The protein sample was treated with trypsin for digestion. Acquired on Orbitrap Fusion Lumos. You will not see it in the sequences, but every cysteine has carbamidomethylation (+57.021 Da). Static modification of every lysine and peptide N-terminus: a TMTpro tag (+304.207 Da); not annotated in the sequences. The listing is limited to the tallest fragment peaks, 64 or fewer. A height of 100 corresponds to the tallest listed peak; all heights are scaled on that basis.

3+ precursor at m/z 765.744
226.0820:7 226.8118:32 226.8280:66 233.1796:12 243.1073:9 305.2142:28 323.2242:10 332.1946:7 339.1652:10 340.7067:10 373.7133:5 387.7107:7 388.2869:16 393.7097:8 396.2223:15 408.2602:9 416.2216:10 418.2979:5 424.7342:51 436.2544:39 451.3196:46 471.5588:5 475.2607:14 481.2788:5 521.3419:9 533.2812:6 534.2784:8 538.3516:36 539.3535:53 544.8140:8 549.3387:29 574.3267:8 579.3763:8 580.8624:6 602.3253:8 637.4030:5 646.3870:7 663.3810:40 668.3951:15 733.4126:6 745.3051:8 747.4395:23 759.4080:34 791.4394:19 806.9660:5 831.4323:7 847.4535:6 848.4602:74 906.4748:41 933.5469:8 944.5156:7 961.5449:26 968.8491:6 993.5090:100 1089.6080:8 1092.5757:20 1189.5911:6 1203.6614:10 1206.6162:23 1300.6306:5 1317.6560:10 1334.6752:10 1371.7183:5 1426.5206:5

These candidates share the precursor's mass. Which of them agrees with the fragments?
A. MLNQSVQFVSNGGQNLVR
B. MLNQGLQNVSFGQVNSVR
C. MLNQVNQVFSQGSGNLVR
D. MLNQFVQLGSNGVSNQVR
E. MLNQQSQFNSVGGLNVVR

B
Matching b and y ions: 4 for A, 15 for B, 4 for C, 5 for D and 4 for E.

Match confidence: 99%
Peak annotations: 243.1073 int(NQ), 305.2142 whole tag, 408.2602 a_1, 436.2544 b_1, 475.2607 y_4, 521.3419 a_2, 549.3387 b_2, 574.3267 y_5, 663.3810 b_3, 759.4080 y_7, 791.4394 b_4, 831.4323 b_5-NH3, 848.4602 b_5, 906.4748 y_8, 933.5469 a_6, 944.5156 b_6-NH3, 961.5449 b_6, 993.5090 y_9, 1089.6080 b_7, 1092.5757 y_10, 1189.5911 y_11-NH3, 1206.6162 y_11, 1317.6560 y_12-NH3, 1334.6752 y_12